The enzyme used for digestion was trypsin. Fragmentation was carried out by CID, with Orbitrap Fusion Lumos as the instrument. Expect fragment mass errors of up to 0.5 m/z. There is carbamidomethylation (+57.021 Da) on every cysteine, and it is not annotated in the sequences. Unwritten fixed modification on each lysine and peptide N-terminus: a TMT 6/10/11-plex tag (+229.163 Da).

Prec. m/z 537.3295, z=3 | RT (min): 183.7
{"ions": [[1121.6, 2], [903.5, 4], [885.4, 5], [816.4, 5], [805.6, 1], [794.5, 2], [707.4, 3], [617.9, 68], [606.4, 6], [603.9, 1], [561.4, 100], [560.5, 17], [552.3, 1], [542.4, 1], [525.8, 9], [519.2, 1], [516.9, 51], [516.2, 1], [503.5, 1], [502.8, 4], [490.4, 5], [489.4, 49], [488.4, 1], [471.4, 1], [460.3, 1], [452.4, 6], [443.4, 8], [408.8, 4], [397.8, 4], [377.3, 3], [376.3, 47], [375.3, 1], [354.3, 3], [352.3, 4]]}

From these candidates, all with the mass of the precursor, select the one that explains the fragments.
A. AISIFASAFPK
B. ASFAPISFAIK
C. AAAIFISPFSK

B, peptide ASFAPISFAIK. The number of matched b and y ions is 1 for A, 12 for B and 8 for C.

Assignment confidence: 0.99
Matched peaks: 376.3 y(1) +K; 489.4 y(2) +I; 560.5 y(3) +A; 707.4 y(4) +F; 354.3 y(4)++; 794.5 y(5) +S; 397.8 y(5)++; 502.8 y(7)++ +PI; 606.4 b(4); 352.3 b(5)++ +P; 816.4 b(6) +I; 408.8 b(6)++; 903.5 b(7) +S; 452.4 b(7)++; 525.8 b(8)++ +F; 1121.6 b(9) +A; 561.4 b(9)++; 617.9 b(10)++ +I; 885.4 b(7)-H2O; 443.4 b(7)-H2O++; 516.9 b(8)-H2O++; 377.3 y(1) iso1; 490.4 y(2) iso1